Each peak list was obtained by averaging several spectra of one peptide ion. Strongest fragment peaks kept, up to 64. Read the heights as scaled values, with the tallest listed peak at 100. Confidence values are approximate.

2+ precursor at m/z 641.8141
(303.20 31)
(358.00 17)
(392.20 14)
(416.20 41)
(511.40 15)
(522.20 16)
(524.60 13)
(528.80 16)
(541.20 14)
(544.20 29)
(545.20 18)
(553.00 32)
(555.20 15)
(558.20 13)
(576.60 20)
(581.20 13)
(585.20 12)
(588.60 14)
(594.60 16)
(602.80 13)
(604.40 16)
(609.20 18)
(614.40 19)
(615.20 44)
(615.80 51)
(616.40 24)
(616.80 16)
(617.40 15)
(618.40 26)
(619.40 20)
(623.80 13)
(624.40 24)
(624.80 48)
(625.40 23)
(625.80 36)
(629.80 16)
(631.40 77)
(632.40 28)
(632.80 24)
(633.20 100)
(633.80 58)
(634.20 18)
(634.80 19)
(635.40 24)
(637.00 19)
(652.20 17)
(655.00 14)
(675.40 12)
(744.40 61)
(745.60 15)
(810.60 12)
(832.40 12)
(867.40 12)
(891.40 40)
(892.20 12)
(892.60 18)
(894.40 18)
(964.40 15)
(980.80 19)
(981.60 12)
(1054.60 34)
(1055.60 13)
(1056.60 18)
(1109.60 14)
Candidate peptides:
  NNYM[Oxidation]LSQLQR | high, 99%
Matched intensity: 39%; Residues whose order the peaks leave open: Q9-R10
What each peak is: 303.20: y2; 416.20: y3; 544.20: y4; 631.40: y5; 744.40: y6; 891.40: y7; 1054.60: y8; 392.20: b3; 652.20: b5; 867.40: b7; 522.20: b4-NH3; 633.20: precursor-H2O^2+; 633.80: precursor-NH3^2+; 632.40: y5 isotope; 745.60: y6 isotope; 1055.60: y8 isotope

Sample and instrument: The sample derives from Danio rerio. How were the ions fragmented? By CID. MS2 resolution: low (0.5 m/z tolerance).